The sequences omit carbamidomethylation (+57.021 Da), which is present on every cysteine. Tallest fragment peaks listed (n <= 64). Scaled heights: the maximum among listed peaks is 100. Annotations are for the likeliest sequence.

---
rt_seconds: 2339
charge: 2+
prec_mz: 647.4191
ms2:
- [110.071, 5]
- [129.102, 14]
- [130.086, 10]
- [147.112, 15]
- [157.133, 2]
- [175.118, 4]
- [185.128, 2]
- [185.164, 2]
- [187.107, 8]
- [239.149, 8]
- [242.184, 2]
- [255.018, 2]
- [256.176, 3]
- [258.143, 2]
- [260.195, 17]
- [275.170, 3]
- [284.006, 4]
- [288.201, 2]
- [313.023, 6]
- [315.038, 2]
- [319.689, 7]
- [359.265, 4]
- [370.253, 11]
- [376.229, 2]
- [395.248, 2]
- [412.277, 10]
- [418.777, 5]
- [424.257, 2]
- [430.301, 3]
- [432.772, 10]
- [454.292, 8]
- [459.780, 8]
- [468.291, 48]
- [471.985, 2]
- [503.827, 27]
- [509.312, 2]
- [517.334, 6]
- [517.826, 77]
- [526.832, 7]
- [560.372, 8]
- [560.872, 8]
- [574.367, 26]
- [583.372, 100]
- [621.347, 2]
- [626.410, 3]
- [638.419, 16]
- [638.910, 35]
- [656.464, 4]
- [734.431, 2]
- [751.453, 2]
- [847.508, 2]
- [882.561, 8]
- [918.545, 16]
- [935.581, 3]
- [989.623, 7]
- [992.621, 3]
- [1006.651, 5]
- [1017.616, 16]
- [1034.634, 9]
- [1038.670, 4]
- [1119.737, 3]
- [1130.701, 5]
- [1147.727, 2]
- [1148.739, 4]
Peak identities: y1 (147.112), y2 (260.195), y3 (359.265), y4 (430.301), y6 (656.464), y8 (882.561), y9 (1038.670), b2 (256.176), b3 (412.277), b5++ (319.689), b6 (751.453), b6++ (376.229), b7++ (432.772), b8 (935.581), b8++ (468.291), b9 (1034.634), b9++ (517.826), b10 (1147.727), b10++ (574.367), y1-H2O (129.102), y1-NH3 (130.086), y2-H2O (242.184), b2-NH3 (239.149), b3-NH3 (395.248), b5-NH3 (621.347), b6-NH3 (734.431), b7-NH3 (847.508), b7-NH3++ (424.257), b8-NH3 (918.545), b8-NH3++ (459.780), b9-NH3 (1017.616), b9-NH3++ (509.312), b10-NH3 (1130.701), a9 (1006.651), a10 (1119.737), prec-H2O++ (638.419), prec-NH3++ (638.910), int LA-CO (157.133), int LA (185.128)
First choice: VRRPELLAVIK (99%)
Molecular formula: C59H108N18O14 | Monoisotopic mass: 1292.8292 Da | Bonds covered: 8 of 10 | Source protein: Peptide chain release factor 1-like, mitochondrial (MTRF1L, Q9UGC7) | Taxon: Homo sapiens | Measured neutral mass: 1292.824 Da

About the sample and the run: Sample from Homo sapiens. The protease here was trypsin. Fragmentation used: HCD.